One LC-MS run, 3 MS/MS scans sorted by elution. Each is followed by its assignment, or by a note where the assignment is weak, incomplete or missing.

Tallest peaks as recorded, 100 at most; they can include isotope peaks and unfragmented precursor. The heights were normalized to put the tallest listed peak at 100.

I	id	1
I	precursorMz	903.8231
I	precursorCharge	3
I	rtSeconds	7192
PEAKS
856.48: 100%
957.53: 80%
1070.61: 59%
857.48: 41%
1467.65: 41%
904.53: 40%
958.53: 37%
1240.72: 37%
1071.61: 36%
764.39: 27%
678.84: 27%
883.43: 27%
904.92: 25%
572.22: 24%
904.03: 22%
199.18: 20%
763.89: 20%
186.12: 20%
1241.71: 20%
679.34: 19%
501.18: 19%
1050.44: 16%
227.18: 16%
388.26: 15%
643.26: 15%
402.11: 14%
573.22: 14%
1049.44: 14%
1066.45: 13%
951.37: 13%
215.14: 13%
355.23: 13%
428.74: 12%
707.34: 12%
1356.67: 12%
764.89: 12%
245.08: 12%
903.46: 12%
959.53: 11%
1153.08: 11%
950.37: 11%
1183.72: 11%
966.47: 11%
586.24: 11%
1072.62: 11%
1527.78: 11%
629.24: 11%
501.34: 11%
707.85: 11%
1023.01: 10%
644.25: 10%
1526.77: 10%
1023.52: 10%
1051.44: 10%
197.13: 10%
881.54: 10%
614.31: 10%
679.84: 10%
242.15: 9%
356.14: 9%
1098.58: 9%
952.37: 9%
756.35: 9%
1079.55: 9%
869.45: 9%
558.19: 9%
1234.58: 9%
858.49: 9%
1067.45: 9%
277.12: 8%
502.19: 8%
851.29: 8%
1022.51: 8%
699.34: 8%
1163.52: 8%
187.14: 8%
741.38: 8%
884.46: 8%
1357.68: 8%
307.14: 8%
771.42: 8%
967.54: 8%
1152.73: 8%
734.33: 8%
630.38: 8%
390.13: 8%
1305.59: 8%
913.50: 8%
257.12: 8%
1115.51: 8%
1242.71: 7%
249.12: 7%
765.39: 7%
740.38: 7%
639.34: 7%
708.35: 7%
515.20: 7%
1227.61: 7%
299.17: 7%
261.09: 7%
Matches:
1. ILQQC(cam)KPVMEELGILTPEELGLAK [99%]
Chemical formula: C120H205N29O37S2
From protein: Cytochrome c oxidase subunit 5A, mitochondrial (NEMVEDRAFT_v1g175253, A7SX99)
Residues: 87-110
Precursor neutral mass: 2708.447 Da
Labelled peaks: 187.14 int. LT-CO, 197.13 int. PV, 199.18 a2, 215.14 int. LT, 227.18 b2, 242.15 int. LQ, 257.12 int. QQ, 261.09 int. ME, 355.23 b3, 356.14 int. PEE, 388.26 y4, 390.13 int. MEE, 428.74 y8 2+, 501.34 y5, 614.31 b10 2+, 630.38 y6, 639.34 int. PEELGL, 678.84 b11 2+, 679.34 b11 2+ M+1, 679.84 b11 2+ M+2, 699.34 int. PVMEEL, 763.89 b13 2+, 764.39 b13 2+ M+1, 764.89 b13 2+ M+2, 765.39 b13 2+ M+3, 771.42 b6, 856.48 y8, 857.48 y8 M+1, 858.49 y8 M+2, 957.53 y9, 958.53 y9 M+1, 959.53 y9 M+2, 967.54 b8, 1070.61 y10, 1071.61 y10 M+1, 1072.62 y10 M+2, 1098.58 b9, 1227.61 b10, 1240.72 y12, 1241.71 y12 M+1, 1242.71 y12 M+2, 1356.67 b11, 1357.68 b11 M+1, 1526.77 b13, 1527.78 b13 M+1

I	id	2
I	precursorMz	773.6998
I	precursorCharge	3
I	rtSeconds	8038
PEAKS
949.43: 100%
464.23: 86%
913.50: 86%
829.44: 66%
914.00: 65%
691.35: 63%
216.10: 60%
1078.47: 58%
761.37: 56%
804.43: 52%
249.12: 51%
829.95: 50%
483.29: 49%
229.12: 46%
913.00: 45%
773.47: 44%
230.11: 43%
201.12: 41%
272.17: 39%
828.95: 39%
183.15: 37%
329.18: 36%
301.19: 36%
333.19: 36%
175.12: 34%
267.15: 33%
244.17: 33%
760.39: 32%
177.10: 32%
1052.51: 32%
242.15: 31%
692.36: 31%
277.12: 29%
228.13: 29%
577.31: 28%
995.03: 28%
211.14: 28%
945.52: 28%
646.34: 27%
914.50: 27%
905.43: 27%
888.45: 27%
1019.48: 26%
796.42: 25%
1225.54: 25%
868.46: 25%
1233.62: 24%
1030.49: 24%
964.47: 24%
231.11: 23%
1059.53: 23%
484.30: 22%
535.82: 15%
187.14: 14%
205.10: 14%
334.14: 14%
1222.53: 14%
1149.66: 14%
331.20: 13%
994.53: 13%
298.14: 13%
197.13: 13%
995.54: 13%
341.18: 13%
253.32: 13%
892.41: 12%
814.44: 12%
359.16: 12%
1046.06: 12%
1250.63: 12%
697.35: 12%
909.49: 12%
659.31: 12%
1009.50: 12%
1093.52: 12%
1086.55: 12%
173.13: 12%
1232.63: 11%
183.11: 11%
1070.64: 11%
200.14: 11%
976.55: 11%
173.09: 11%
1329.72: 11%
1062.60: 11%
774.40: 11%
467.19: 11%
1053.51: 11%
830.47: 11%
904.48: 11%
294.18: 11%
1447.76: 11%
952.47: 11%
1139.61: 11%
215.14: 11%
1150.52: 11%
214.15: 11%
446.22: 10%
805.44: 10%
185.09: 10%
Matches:
1. SPSPAEMVQQLMMQTQMQPR isolated at M+1 [60%]
Precursor neutral mass: 2318.078 Da (M+1 peak)
Labelled peaks: 175.12 y1, 185.09 b2, 272.17 y2, 760.39 y6, 888.45 y7, 1019.48 y8, 1150.52 y9

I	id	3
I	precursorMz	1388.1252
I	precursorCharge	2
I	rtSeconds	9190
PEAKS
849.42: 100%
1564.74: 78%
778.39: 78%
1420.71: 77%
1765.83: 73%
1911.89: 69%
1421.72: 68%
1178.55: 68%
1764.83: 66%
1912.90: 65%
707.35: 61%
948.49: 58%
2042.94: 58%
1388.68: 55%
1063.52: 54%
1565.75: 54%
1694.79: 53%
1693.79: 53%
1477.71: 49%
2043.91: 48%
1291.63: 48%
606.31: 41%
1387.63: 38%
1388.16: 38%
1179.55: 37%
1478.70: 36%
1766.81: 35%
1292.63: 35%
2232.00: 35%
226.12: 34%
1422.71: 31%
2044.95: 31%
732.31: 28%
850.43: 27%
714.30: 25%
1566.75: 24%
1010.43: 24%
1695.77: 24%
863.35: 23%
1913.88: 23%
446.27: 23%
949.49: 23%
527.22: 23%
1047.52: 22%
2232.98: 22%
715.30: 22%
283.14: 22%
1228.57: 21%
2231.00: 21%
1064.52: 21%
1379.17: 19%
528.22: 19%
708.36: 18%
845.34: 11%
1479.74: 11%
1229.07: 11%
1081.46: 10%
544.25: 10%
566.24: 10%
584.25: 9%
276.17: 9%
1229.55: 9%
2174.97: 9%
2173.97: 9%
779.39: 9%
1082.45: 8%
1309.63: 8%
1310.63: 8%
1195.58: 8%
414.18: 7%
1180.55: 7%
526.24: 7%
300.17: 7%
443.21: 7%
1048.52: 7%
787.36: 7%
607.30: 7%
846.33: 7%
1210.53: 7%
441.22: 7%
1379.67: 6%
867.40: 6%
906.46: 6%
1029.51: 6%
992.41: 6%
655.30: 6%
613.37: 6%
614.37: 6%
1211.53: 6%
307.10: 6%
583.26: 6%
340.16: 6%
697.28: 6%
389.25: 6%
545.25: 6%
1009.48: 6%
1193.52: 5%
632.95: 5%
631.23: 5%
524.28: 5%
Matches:
1. GFGGPQGMMFAESWIDDVAATC(cam)GLTR isolated at M+1 [99%]
Chemical formula: C120H180N32O38S3
From protein: Aldehyde oxidase/xanthine dehydrogenase a/b hammerhead domain-containing protein (NEMVEDRAFT_v1g246845, A7SQY6)
Residues: 308-333
Precursor neutral mass: 2774.236 Da (M+1 peak)
Labelled peaks: 226.12 int. PQ, 276.17 y2, 283.14 int. GPQ, 340.16 int. GGPQ, 389.25 y3, 414.18 int. PQGM, 446.27 y4, 526.24 b6-H2O, 527.22 b6-NH3, 528.22 b6-NH3 M+1, 544.25 b6, 545.25 b6 M+1, 583.26 b7-H2O, 584.25 b7-NH3, 606.31 y5, 707.35 y6, 708.36 y6 M+1, 714.30 b8-H2O, 732.31 b8, 778.39 y7, 779.39 y7 M+1, 845.34 b9-H2O, 846.33 b9-NH3, 849.42 y8, 850.43 y8 M+1, 863.35 b9, 948.49 y9, 949.49 y9 M+1, 992.41 b10-H2O, 1010.43 b10, 1063.52 y10, 1064.52 y10 M+1, 1081.46 b11, 1178.55 y11, 1179.55 y11 M+1, 1180.55 y11 M+2, 1228.57 y22 2+, 1229.07 y22 2+ M+1, 1291.63 y12, 1292.63 y12 M+1, 1477.71 y13, 1478.70 y13 M+1, 1564.74 y14, 1565.75 y14 M+1, 1566.75 y14 M+2, 1693.79 y15, 1694.79 y15 M+1, 1764.83 y16, 1765.83 y16 M+1, 1911.89 y17, 1912.90 y17 M+1, 1913.88 y17 M+2, 2042.94 y18, 2173.97 y19, 2174.97 y19 M+1, 2231.00 y20, 2232.00 y20 M+1

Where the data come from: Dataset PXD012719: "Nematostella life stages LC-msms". Species sampled: Nematostella vectensis. Proteins were proteolysed with trypsin. These are HCD spectra acquired on Q Exactive.